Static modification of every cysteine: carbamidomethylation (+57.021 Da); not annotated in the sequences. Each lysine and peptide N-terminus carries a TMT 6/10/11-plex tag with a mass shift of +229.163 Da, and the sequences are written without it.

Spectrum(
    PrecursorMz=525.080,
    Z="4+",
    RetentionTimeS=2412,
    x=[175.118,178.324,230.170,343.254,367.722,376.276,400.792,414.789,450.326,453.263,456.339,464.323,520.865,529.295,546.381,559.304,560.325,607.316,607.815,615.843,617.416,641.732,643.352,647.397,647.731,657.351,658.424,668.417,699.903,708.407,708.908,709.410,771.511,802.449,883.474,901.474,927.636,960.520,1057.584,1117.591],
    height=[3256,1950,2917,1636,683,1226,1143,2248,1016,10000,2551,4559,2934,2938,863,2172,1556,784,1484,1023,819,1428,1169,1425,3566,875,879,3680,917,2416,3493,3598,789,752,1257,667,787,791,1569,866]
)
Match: KAGLVIPPEKSDR (confident)
Modifications: only the fixed ones
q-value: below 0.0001
Source protein: Large ribosomal subunit protein mL45 (MRPL45, Q9BRJ2)
Location: 62-74
Organism: Homo sapiens
Precursor neutral mass: 2096.291 Da
Order not fixed by the main ion series: K1-L4, P7-E9, K10-D12
Peak annotations: 175.12 [y1], 367.72 [y4++], 1057.58 [y7], 529.30 [y7++], 414.79 [b4++], 927.64 [b5], 464.32 [b5++], 520.87 [b6++], 641.73 [b12+++], 560.33 [internal KSD], 883.47 [internal PPEKSD], 230.17 [tag ion]

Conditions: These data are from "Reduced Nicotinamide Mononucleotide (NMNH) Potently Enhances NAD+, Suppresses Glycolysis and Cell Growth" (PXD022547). The sample material stems from Homo sapiens. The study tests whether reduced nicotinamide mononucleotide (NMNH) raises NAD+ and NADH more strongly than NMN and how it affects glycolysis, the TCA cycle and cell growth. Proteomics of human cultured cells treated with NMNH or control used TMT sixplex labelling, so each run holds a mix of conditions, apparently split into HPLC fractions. Recorded for this sample: material: cultured cells. Digestion was done with trypsin. Fragmentation by HCD; spectra measured on Orbitrap Fusion Lumos.